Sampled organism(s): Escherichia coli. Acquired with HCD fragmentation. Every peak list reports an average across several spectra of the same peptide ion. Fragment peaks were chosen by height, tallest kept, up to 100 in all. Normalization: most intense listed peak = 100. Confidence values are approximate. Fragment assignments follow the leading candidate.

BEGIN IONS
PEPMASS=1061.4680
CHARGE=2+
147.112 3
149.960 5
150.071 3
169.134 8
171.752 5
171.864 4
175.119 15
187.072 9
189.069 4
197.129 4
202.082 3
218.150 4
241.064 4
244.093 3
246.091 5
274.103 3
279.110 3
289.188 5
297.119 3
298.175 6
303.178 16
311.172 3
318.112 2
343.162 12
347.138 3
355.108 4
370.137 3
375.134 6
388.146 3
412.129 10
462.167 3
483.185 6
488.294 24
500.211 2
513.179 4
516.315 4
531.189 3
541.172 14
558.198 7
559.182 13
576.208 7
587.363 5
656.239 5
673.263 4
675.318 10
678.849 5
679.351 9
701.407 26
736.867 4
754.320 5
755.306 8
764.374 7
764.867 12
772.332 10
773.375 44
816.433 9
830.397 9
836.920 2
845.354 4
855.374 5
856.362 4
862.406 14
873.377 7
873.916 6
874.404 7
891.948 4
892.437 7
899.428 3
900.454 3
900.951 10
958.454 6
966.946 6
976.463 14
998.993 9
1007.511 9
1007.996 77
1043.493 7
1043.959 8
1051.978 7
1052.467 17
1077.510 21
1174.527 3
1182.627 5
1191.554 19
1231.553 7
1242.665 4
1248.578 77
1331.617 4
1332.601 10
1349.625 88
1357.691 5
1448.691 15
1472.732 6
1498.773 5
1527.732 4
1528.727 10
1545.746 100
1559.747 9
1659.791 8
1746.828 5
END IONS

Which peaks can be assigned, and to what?
y1 175.119 | b2 189.069 | b3 246.091 | y2 303.178 | a4 347.138 | b4 375.134 | b5 462.167 | b6-H2O 558.198 | b6-NH3 559.182 | b6 576.208 | b7-NH3 656.239 | b7 673.263 | b8-H2O 754.320 | b8-NH3 755.306 | y13-H2O++ 764.867 | b8 772.332 | b9-H2O 855.374 | b9 873.377 | y15++ 874.404 | parent-H2O++ 1052.467 | y9-H2O 1174.527 | y10-H2O 1231.553 | y11-H2O 1332.601 | y13-H2O 1528.727

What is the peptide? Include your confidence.
GMGESNPVTGNTC[Carbamidomethyl]DNVK[Carboxymethyl]QR - 0.98

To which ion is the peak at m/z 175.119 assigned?
m/z 175.119 is due to y1, that is, the last residue (R), charge 1+.

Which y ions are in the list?
y1, y2 and y15.

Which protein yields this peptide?
Outer membrane protein A (ompA, P0A910), residues 299 to 317.